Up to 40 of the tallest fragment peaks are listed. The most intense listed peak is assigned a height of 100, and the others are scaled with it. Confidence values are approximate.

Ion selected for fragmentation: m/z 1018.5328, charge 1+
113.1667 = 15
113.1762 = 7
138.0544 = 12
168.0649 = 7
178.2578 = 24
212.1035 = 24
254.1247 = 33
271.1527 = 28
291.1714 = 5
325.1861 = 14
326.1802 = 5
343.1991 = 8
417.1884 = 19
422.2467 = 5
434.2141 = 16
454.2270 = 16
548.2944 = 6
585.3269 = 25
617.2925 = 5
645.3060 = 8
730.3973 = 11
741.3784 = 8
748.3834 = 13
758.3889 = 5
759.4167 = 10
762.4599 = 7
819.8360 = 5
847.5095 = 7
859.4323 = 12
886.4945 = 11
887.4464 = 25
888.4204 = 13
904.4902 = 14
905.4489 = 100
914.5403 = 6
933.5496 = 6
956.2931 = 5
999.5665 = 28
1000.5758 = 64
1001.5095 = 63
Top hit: NRYPNIEL, confident, 99%
Formula: C45H71N13O14; Calculated mass: 1017.5243 Da; Explained intensity: 37%; Species: Homo sapiens; Measured neutral mass: 1017.526 Da; Residues whose order the peaks leave open: P4-N5
Assigned peaks: y5 (585.3269), y6 (748.3834), y7 (904.4902), b2 (271.1527), b3 (434.2141), b5 (645.3060), b6 (758.3889), b7 (887.4464), y7-H2O (886.4945), b6-NH3 (741.3784), a6 (730.3973), prec-NH3 (1001.5095), int. PNI (325.1861), int. PNIE (454.2270)

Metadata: The specimen is from Homo sapiens. Conditions of this sample: clinical group: acute myeloid leukemia; extract: HLA-bound peptides (immunoprecipitation). Sample preparation did not include digestion with a protease. MS2 fragmentation method: HCD.